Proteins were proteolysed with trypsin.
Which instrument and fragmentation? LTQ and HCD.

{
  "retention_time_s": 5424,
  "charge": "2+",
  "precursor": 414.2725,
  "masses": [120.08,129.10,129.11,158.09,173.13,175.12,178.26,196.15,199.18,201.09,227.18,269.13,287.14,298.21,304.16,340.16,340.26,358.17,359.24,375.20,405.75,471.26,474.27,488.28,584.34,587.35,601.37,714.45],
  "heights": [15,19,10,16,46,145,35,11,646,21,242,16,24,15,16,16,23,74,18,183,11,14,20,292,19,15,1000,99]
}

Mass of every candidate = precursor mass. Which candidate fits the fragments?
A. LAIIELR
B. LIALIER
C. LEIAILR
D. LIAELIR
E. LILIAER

Answer E: LILIAER. Matching the b and y ions to the spectrum gives 3 for A, 6 for B, 2 for C, 5 for D and 8 for E.

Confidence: good, 90%
Marked peaks: y1 175.12, y2 304.16, y3 375.20, y4 488.28, y5 601.37, y6 714.45, b2 227.18, b3 340.26, y1-17 158.09, y2-17 287.14, y3-17 358.17, y4-17 471.26, y5-17 584.34, a2 199.18, internal AE 201.09, internal LIA 298.21